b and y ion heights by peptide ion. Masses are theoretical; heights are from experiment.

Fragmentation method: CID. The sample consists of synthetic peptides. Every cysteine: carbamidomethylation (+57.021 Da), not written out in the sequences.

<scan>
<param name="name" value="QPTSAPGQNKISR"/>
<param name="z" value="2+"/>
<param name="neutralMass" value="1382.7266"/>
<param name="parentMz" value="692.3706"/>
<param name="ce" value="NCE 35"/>
<ions>
<peak mz="226.119" intensity="14" ion="b2"/>
<peak mz="262.151" intensity="64" ion="y2"/>
<peak mz="327.166" intensity="5" ion="b3"/>
<peak mz="375.235" intensity="49" ion="y3"/>
<peak mz="401.730" intensity="20" ion="y7²⁺"/>
<peak mz="414.198" intensity="6" ion="b4"/>
<peak mz="450.257" intensity="465" ion="y8²⁺"/>
<peak mz="485.235" intensity="175" ion="b5"/>
<peak mz="485.775" intensity="175" ion="y9²⁺"/>
<peak mz="503.330" intensity="33" ion="y4"/>
<peak mz="529.291" intensity="36" ion="y10²⁺"/>
<peak mz="561.799" intensity="29" ion="b11²⁺"/>
<peak mz="579.815" intensity="217" ion="y11²⁺"/>
<peak mz="605.315" intensity="5" ion="b12²⁺"/>
<peak mz="617.373" intensity="86" ion="y5"/>
<peak mz="628.341" intensity="141" ion="y12²⁺"/>
<peak mz="639.310" intensity="75" ion="b7"/>
<peak mz="745.432" intensity="23" ion="y6"/>
<peak mz="767.368" intensity="6" ion="b8"/>
<peak mz="802.453" intensity="47" ion="y7"/>
<peak mz="881.411" intensity="7" ion="b9"/>
<peak mz="899.506" intensity="999" ion="y8"/>
<peak mz="970.543" intensity="92" ion="y9"/>
<peak mz="1009.506" intensity="27" ion="b10"/>
<peak mz="1057.575" intensity="47" ion="y10"/>
<peak mz="1122.590" intensity="16" ion="b11"/>
<peak mz="1158.623" intensity="138" ion="y11"/>
</ions>
</scan>

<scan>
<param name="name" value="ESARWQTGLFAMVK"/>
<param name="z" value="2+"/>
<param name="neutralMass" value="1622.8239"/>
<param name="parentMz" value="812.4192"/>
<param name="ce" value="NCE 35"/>
<ions>
<peak mz="246.181" intensity="89" ion="y2"/>
<peak mz="288.119" intensity="33" ion="b3"/>
<peak mz="377.222" intensity="182" ion="y3"/>
<peak mz="383.220" intensity="35" ion="y7²⁺"/>
<peak mz="430.206" intensity="33" ion="b7²⁺"/>
<peak mz="444.220" intensity="138" ion="b4"/>
<peak mz="448.259" intensity="180" ion="y4"/>
<peak mz="497.773" intensity="54" ion="y9²⁺"/>
<peak mz="515.259" intensity="149" ion="b9²⁺"/>
<peak mz="588.793" intensity="269" ion="b10²⁺"/>
<peak mz="595.327" intensity="247" ion="y5"/>
<peak mz="624.312" intensity="593" ion="b11²⁺"/>
<peak mz="630.299" intensity="144" ion="b5"/>
<peak mz="668.863" intensity="127" ion="y11²⁺"/>
<peak mz="689.832" intensity="200" ion="b12²⁺"/>
<peak mz="704.382" intensity="141" ion="y12²⁺"/>
<peak mz="708.411" intensity="97" ion="y6"/>
<peak mz="739.366" intensity="223" ion="b13²⁺"/>
<peak mz="747.898" intensity="999" ion="y13²⁺"/>
<peak mz="758.358" intensity="430" ion="b6"/>
<peak mz="765.433" intensity="190" ion="y7"/>
<peak mz="859.406" intensity="101" ion="b7"/>
<peak mz="866.480" intensity="178" ion="y8"/>
<peak mz="916.427" intensity="123" ion="b8"/>
<peak mz="994.539" intensity="74" ion="y9"/>
<peak mz="1029.511" intensity="471" ion="b9"/>
<peak mz="1176.580" intensity="398" ion="b10"/>
<peak mz="1180.618" intensity="173" ion="y10"/>
<peak mz="1247.617" intensity="544" ion="b11"/>
<peak mz="1336.719" intensity="38" ion="y11"/>
<peak mz="1378.657" intensity="702" ion="b12"/>
<peak mz="1407.757" intensity="15" ion="y12"/>
<peak mz="1477.726" intensity="579" ion="b13"/>
<peak mz="1494.789" intensity="43" ion="y13"/>
</ions>
</scan>

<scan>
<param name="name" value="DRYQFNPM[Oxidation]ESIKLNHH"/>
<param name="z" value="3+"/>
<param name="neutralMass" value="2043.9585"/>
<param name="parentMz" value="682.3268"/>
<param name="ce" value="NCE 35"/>
<ions>
<peak mz="204.093" intensity="4" ion="y3²⁺"/>
<peak mz="218.103" intensity="2" ion="b3²⁺"/>
<peak mz="272.135" intensity="20" ion="b2"/>
<peak mz="282.132" intensity="8" ion="b4²⁺"/>
<peak mz="293.136" intensity="14" ion="y2"/>
<peak mz="381.224" intensity="33" ion="y6²⁺"/>
<peak mz="407.179" intensity="24" ion="y3"/>
<peak mz="424.741" intensity="34" ion="y7²⁺"/>
<peak mz="435.199" intensity="9" ion="b3"/>
<peak mz="461.214" intensity="46" ion="b7²⁺"/>
<peak mz="489.262" intensity="18" ion="y8²⁺"/>
<peak mz="520.263" intensity="57" ion="y4"/>
<peak mz="534.732" intensity="61" ion="b8²⁺"/>
<peak mz="563.257" intensity="35" ion="b4"/>
<peak mz="599.253" intensity="73" ion="b9²⁺"/>
<peak mz="611.306" intensity="184" ion="y10²⁺"/>
<peak mz="642.769" intensity="100" ion="b10²⁺"/>
<peak mz="648.358" intensity="116" ion="y5"/>
<peak mz="668.327" intensity="199" ion="y11²⁺"/>
<peak mz="699.311" intensity="17" ion="b11²⁺"/>
<peak mz="710.326" intensity="75" ion="b5"/>
<peak mz="761.442" intensity="39" ion="y6"/>
<peak mz="763.359" intensity="63" ion="b12²⁺"/>
<peak mz="819.901" intensity="72" ion="b13²⁺"/>
<peak mz="824.369" intensity="259" ion="b6"/>
<peak mz="848.474" intensity="90" ion="y7"/>
<peak mz="876.922" intensity="57" ion="b14²⁺"/>
<peak mz="887.422" intensity="46" ion="y14²⁺"/>
<peak mz="921.421" intensity="11" ion="b7"/>
<peak mz="945.452" intensity="999" ion="b15²⁺"/>
<peak mz="965.473" intensity="21" ion="y15²⁺"/>
<peak mz="977.516" intensity="34" ion="y8"/>
<peak mz="1068.457" intensity="15" ion="b8"/>
<peak mz="1124.552" intensity="5" ion="y9"/>
<peak mz="1197.499" intensity="28" ion="b9"/>
<peak mz="1221.604" intensity="11" ion="y10"/>
<peak mz="1284.531" intensity="7" ion="b10"/>
<peak mz="1335.647" intensity="3" ion="y11"/>
<peak mz="1397.615" intensity="18" ion="b11"/>
<peak mz="1482.716" intensity="1" ion="y12"/>
<peak mz="1525.710" intensity="1" ion="b12"/>
<peak mz="1638.794" intensity="2" ion="b13"/>
</ions>
</scan>

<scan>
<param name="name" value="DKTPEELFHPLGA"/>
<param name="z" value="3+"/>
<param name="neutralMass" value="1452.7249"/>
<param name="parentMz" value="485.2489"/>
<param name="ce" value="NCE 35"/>
<ions>
<peak mz="147.076" intensity="59" ion="y2"/>
<peak mz="173.092" intensity="3" ion="b3²⁺"/>
<peak mz="221.618" intensity="1" ion="b4²⁺"/>
<peak mz="244.129" intensity="39" ion="b2"/>
<peak mz="260.160" intensity="6" ion="y3"/>
<peak mz="286.140" intensity="117" ion="b5²⁺"/>
<peak mz="321.174" intensity="52" ion="y6²⁺"/>
<peak mz="345.177" intensity="22" ion="b3"/>
<peak mz="350.661" intensity="201" ion="b6²⁺"/>
<peak mz="357.213" intensity="138" ion="y4"/>
<peak mz="377.716" intensity="372" ion="y7²⁺"/>
<peak mz="407.203" intensity="296" ion="b7²⁺"/>
<peak mz="442.230" intensity="133" ion="b4"/>
<peak mz="442.237" intensity="133" ion="y8²⁺"/>
<peak mz="494.272" intensity="88" ion="y5"/>
<peak mz="549.267" intensity="182" ion="b9²⁺"/>
<peak mz="555.285" intensity="39" ion="y10²⁺"/>
<peak mz="571.272" intensity="169" ion="b5"/>
<peak mz="605.809" intensity="105" ion="y11²⁺"/>
<peak mz="641.341" intensity="710" ion="y6"/>
<peak mz="654.335" intensity="999" ion="b11²⁺"/>
<peak mz="669.856" intensity="21" ion="y12²⁺"/>
<peak mz="682.846" intensity="998" ion="b12²⁺"/>
<peak mz="700.315" intensity="346" ion="b6"/>
<peak mz="754.425" intensity="178" ion="y7"/>
<peak mz="813.399" intensity="44" ion="b7"/>
<peak mz="883.467" intensity="49" ion="y8"/>
<peak mz="960.467" intensity="1" ion="b8"/>
<peak mz="1012.510" intensity="1" ion="y9"/>
<peak mz="1097.526" intensity="1" ion="b9"/>
</ions>
</scan>

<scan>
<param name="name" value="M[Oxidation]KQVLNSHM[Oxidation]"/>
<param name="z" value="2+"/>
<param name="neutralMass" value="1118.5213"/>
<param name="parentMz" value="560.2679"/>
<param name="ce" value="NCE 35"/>
<ions>
<peak mz="166.053" intensity="44" ion="y1"/>
<peak mz="252.136" intensity="5" ion="b4²⁺"/>
<peak mz="276.138" intensity="502" ion="b2"/>
<peak mz="303.112" intensity="277" ion="y2"/>
<peak mz="309.139" intensity="13" ion="y5²⁺"/>
<peak mz="390.144" intensity="427" ion="y3"/>
<peak mz="404.196" intensity="413" ion="b3"/>
<peak mz="422.703" intensity="56" ion="y7²⁺"/>
<peak mz="477.745" intensity="512" ion="b8²⁺"/>
<peak mz="486.750" intensity="350" ion="y8²⁺"/>
<peak mz="503.265" intensity="469" ion="b4"/>
<peak mz="504.187" intensity="807" ion="y4"/>
<peak mz="616.349" intensity="447" ion="b5"/>
<peak mz="617.271" intensity="999" ion="y5"/>
<peak mz="716.340" intensity="863" ion="y6"/>
<peak mz="730.392" intensity="242" ion="b6"/>
<peak mz="817.424" intensity="149" ion="b7"/>
<peak mz="844.398" intensity="695" ion="y7"/>
<peak mz="954.483" intensity="253" ion="b8"/>
<peak mz="972.493" intensity="89" ion="y8"/>
</ions>
</scan>

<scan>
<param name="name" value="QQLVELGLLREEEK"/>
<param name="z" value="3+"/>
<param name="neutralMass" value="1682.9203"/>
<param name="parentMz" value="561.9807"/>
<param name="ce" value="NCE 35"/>
<ions>
<peak mz="257.124" intensity="12" ion="b2"/>
<peak mz="267.624" intensity="2" ion="y4²⁺"/>
<peak mz="276.155" intensity="59" ion="y2"/>
<peak mz="345.674" intensity="15" ion="y5²⁺"/>
<peak mz="370.208" intensity="7" ion="b3"/>
<peak mz="405.198" intensity="22" ion="y3"/>
<peak mz="458.759" intensity="8" ion="y7²⁺"/>
<peak mz="469.277" intensity="13" ion="b4"/>
<peak mz="487.269" intensity="117" ion="y8²⁺"/>
<peak mz="534.241" intensity="46" ion="y4"/>
<peak mz="543.811" intensity="227" ion="y9²⁺"/>
<peak mz="575.851" intensity="13" ion="b10²⁺"/>
<peak mz="598.320" intensity="9" ion="b5"/>
<peak mz="608.333" intensity="999" ion="y10²⁺"/>
<peak mz="640.372" intensity="8" ion="b11²⁺"/>
<peak mz="657.867" intensity="429" ion="y11²⁺"/>
<peak mz="690.342" intensity="15" ion="y5"/>
<peak mz="704.893" intensity="19" ion="b12²⁺"/>
<peak mz="711.404" intensity="9" ion="b6"/>
<peak mz="714.409" intensity="467" ion="y12²⁺"/>
<peak mz="769.415" intensity="12" ion="b13²⁺"/>
<peak mz="778.438" intensity="16" ion="y13²⁺"/>
<peak mz="803.426" intensity="9" ion="y6"/>
<peak mz="881.509" intensity="3" ion="b8"/>
<peak mz="994.593" intensity="5" ion="b9"/>
<peak mz="1086.615" intensity="1" ion="y9"/>
</ions>
</scan>

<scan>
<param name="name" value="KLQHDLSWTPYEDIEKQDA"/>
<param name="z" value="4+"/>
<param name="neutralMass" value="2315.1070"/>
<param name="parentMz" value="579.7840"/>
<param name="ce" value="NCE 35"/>
<ions>
<peak mz="169.773" intensity="2" ion="b4³⁺"/>
<peak mz="205.082" intensity="27" ion="y2"/>
<peak mz="208.115" intensity="1" ion="b5³⁺"/>
<peak mz="231.121" intensity="4" ion="y4²⁺"/>
<peak mz="242.186" intensity="5" ion="b2"/>
<peak mz="245.810" intensity="4" ion="b6³⁺"/>
<peak mz="254.156" intensity="2" ion="b4²⁺"/>
<peak mz="295.643" intensity="6" ion="y5²⁺"/>
<peak mz="311.669" intensity="10" ion="b5²⁺"/>
<peak mz="333.140" intensity="16" ion="y3"/>
<peak mz="336.847" intensity="5" ion="b8³⁺"/>
<peak mz="352.185" intensity="46" ion="y6²⁺"/>
<peak mz="368.211" intensity="18" ion="b6²⁺"/>
<peak mz="370.245" intensity="3" ion="b3"/>
<peak mz="370.529" intensity="3" ion="b9³⁺"/>
<peak mz="402.880" intensity="17" ion="b10³⁺"/>
<peak mz="409.698" intensity="39" ion="y7²⁺"/>
<peak mz="411.727" intensity="11" ion="b7²⁺"/>
<peak mz="457.235" intensity="50" ion="b11³⁺"/>
<peak mz="461.235" intensity="104" ion="y4"/>
<peak mz="474.219" intensity="36" ion="y8²⁺"/>
<peak mz="504.767" intensity="82" ion="b8²⁺"/>
<peak mz="507.304" intensity="16" ion="b4"/>
<peak mz="538.591" intensity="105" ion="b13³⁺"/>
<peak mz="555.291" intensity="345" ion="b9²⁺"/>
<peak mz="555.751" intensity="345" ion="y9²⁺"/>
<peak mz="590.278" intensity="374" ion="y5"/>
<peak mz="603.817" intensity="96" ion="b10²⁺"/>
<peak mz="604.278" intensity="96" ion="y10²⁺"/>
<peak mz="619.300" intensity="105" ion="b15³⁺"/>
<peak mz="622.331" intensity="9" ion="b5"/>
<peak mz="649.630" intensity="5" ion="y16³⁺"/>
<peak mz="654.801" intensity="13" ion="y11²⁺"/>
<peak mz="661.999" intensity="53" ion="b16³⁺"/>
<peak mz="685.349" intensity="307" ion="b11²⁺"/>
<peak mz="692.317" intensity="19" ion="y17³⁺"/>
<peak mz="703.362" intensity="86" ion="y6"/>
<peak mz="704.685" intensity="342" ion="b17³⁺"/>
<peak mz="735.415" intensity="13" ion="b6"/>
<peak mz="743.027" intensity="10" ion="b18³⁺"/>
<peak mz="747.841" intensity="16" ion="y12²⁺"/>
<peak mz="749.870" intensity="258" ion="b12²⁺"/>
<peak mz="791.357" intensity="17" ion="y13²⁺"/>
<peak mz="807.383" intensity="999" ion="b13²⁺"/>
<peak mz="818.389" intensity="113" ion="y7"/>
<peak mz="822.447" intensity="7" ion="b7"/>
<peak mz="863.925" intensity="80" ion="b14²⁺"/>
<peak mz="905.413" intensity="3" ion="y15²⁺"/>
<peak mz="928.447" intensity="45" ion="b15²⁺"/>
<peak mz="947.432" intensity="25" ion="y8"/>
<peak mz="992.494" intensity="103" ion="b16²⁺"/>
<peak mz="1008.526" intensity="10" ion="b8"/>
<peak mz="1056.523" intensity="1" ion="b17²⁺"/>
<peak mz="1109.574" intensity="9" ion="b9"/>
<peak mz="1110.495" intensity="9" ion="y9"/>
<peak mz="1114.037" intensity="1" ion="b18²⁺"/>
<peak mz="1206.627" intensity="1" ion="b10"/>
<peak mz="1308.595" intensity="1" ion="y11"/>
</ions>
</scan>

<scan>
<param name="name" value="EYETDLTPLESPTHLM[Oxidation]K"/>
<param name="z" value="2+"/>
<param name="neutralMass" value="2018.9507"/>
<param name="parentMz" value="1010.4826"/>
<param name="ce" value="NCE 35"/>
<ions>
<peak mz="293.113" intensity="6" ion="b2"/>
<peak mz="294.148" intensity="5" ion="y2"/>
<peak mz="407.232" intensity="11" ion="y3"/>
<peak mz="422.156" intensity="8" ion="b3"/>
<peak mz="479.737" intensity="3" ion="y8²⁺"/>
<peak mz="523.203" intensity="7" ion="b4"/>
<peak mz="536.279" intensity="7" ion="y9²⁺"/>
<peak mz="544.291" intensity="19" ion="y4"/>
<peak mz="584.805" intensity="26" ion="y10²⁺"/>
<peak mz="635.329" intensity="15" ion="y11²⁺"/>
<peak mz="638.230" intensity="25" ion="b5"/>
<peak mz="645.339" intensity="6" ion="y5"/>
<peak mz="691.871" intensity="45" ion="y12²⁺"/>
<peak mz="742.392" intensity="79" ion="y6"/>
<peak mz="749.385" intensity="14" ion="y13²⁺"/>
<peak mz="751.314" intensity="48" ion="b6"/>
<peak mz="799.908" intensity="74" ion="y14²⁺"/>
<peak mz="807.370" intensity="15" ion="b14²⁺"/>
<peak mz="829.424" intensity="189" ion="y7"/>
<peak mz="852.362" intensity="117" ion="b7"/>
<peak mz="863.912" intensity="4" ion="b15²⁺"/>
<peak mz="864.430" intensity="20" ion="y15²⁺"/>
<peak mz="937.430" intensity="13" ion="b16²⁺"/>
<peak mz="949.415" intensity="6" ion="b8"/>
<peak mz="958.466" intensity="63" ion="y8"/>
<peak mz="1062.499" intensity="12" ion="b9"/>
<peak mz="1071.550" intensity="23" ion="y9"/>
<peak mz="1168.603" intensity="999" ion="y10"/>
<peak mz="1191.542" intensity="41" ion="b10"/>
<peak mz="1269.651" intensity="267" ion="y11"/>
<peak mz="1278.574" intensity="18" ion="b11"/>
<peak mz="1375.626" intensity="2" ion="b12"/>
<peak mz="1382.735" intensity="93" ion="y12"/>
<peak mz="1476.674" intensity="5" ion="b13"/>
<peak mz="1497.762" intensity="34" ion="y13"/>
<peak mz="1598.809" intensity="15" ion="y14"/>
<peak mz="1613.733" intensity="17" ion="b14"/>
<peak mz="1726.817" intensity="22" ion="b15"/>
<peak mz="1727.852" intensity="9" ion="y15"/>
<peak mz="1873.852" intensity="8" ion="b16"/>
</ions>
</scan>